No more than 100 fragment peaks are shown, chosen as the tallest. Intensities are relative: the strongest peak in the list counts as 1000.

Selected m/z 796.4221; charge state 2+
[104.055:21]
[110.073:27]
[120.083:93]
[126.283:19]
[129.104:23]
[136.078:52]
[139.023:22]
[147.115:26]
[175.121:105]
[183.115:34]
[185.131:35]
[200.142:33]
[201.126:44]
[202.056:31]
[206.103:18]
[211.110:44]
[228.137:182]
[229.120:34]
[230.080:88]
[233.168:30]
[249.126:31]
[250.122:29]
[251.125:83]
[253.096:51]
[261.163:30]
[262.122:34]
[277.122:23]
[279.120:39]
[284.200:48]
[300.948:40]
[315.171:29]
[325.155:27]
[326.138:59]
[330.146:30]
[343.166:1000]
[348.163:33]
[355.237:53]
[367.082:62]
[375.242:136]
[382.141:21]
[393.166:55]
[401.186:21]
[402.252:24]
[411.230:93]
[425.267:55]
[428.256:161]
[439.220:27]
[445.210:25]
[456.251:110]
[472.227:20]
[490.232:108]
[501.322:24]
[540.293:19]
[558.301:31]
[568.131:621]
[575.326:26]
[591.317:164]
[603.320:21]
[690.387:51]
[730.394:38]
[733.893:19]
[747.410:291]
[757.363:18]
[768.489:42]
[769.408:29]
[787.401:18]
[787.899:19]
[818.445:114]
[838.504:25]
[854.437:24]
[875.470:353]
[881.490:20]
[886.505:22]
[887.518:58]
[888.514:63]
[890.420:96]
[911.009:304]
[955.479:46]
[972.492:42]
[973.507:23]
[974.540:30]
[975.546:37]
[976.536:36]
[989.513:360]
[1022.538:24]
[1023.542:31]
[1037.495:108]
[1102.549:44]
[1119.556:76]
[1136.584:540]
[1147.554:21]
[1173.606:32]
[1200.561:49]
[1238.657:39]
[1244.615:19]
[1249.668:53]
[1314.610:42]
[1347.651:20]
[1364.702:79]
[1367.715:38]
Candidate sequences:
1. INDIFNGAGVTDSIR (confidence 99%)
Precursor mass error: +18.5 ppm
Share of listed intensity explained: 58%
Protein match: Phosphopentomutase (deoB, A0AAW9JTJ2)
Protein's organism: Carnobacterium maltaromaticum
Observed mass: 1590.830 Da
Fragment ions:
120.083: F immonium
175.121: y1
183.115: int(VT-H2O)
200.142: a2
201.126: int(VT)
211.110: b2-NH3
228.137: b2
229.120: int(DI)
230.080: int(ND)
233.168: int(IF-CO)
261.163: int(IF)
262.122: int(FN)
315.171: a3
325.155: b3-H2O
326.138: b3-NH3
343.166: b3
375.242: y3
428.256: a4
439.220: b4-NH3
456.251: b4
575.326: a5
591.317: y5
603.320: b5
690.387: y6
747.410: y7
757.363: b7-NH3
787.899: precursor-NH3²⁺
818.445: y8
875.470: y9
972.492: y10-NH3
989.513: y10
1119.556: y11-NH3
1136.584: y11
1200.561: b12-NH3
1249.668: y12
1364.702: y13
Another precursor seems to contribute: MFNYFC[+57.0215]NDVQVR, charge 2, m/z 796.86; its peaks: b2 279.120, b3 393.166, y3 402.252, y4 501.322, y6 730.394, y7 890.420, y8 1037.495, y10 1314.610

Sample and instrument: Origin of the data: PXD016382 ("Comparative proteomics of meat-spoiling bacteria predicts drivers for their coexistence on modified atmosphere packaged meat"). The protease used was trypsin. Precursors were fragmented using HCD; instrument: Q Exactive HF-X.